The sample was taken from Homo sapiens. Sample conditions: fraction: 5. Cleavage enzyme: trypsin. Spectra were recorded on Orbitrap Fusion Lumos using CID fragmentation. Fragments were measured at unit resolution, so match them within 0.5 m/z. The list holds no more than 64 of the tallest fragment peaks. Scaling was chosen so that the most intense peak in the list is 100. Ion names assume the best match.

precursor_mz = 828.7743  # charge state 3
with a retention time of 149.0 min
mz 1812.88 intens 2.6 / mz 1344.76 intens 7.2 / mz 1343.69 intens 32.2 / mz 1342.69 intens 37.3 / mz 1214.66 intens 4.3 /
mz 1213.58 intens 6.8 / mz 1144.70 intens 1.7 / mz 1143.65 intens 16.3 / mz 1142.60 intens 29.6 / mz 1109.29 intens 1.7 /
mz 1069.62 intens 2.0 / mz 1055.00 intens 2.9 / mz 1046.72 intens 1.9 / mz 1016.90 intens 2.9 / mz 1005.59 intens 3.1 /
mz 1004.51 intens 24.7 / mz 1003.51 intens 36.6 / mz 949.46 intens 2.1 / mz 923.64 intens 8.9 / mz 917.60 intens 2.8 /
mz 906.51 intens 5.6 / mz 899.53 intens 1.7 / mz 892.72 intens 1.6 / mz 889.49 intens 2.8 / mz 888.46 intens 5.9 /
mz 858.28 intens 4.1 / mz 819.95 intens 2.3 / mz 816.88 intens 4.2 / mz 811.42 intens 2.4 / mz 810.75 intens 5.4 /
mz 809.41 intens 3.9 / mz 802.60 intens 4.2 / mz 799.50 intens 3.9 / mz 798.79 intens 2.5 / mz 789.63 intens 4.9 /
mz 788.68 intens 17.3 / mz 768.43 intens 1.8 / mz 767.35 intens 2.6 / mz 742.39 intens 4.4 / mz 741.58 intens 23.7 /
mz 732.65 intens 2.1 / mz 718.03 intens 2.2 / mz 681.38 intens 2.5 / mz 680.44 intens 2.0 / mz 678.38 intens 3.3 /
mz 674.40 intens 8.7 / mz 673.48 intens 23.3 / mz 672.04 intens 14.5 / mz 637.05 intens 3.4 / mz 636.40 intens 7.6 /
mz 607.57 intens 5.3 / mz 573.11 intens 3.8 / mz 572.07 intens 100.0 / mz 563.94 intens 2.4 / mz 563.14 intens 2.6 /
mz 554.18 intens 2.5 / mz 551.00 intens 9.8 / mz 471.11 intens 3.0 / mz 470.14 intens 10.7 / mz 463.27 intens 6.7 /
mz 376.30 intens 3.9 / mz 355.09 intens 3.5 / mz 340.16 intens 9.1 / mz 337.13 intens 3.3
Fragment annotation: y1 at 376.30 | y2 at 463.27 | y4 at 673.48 | y4^2+ at 337.13 | y8 at 1142.60 | y8^2+ at 572.07 | y9^2+ at 636.40 | y11^2+ at 741.58 | y12^2+ at 798.79 | b3 at 678.38 | b3^2+ at 340.16 | b5 at 888.46 | b6 at 1003.51 | b7^2+ at 551.00 | b8 at 1213.58 | b8^2+ at 607.57 | b9 at 1342.69 | b9^2+ at 672.04 | b13^2+ at 906.51 | b16^2+ at 1055.00 | y4 13C at 674.40 | b5 13C at 889.49 | b6 13C at 1004.51 | y8 13C at 1143.65 | b8 13C at 1214.66 | b9 13C at 1343.69
Assignment: (tmt)-WFDPLDPLEPEQDPLSK(tmt)
Est. probability: 99%
Competing matches: none close
PTMs: a TMT 6/10/11-plex tag on the N-terminus and a TMT 6/10/11-plex tag on K17
Molecular formula: C110[13C]8H176N22[15N]2O34
Theoretical neutral mass: 2483.2990 Da
Precursor mass error: +0.8 ppm
Explained intensity: 75%
Cleavages seen: 9 of 16
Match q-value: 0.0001
Organism: Homo sapiens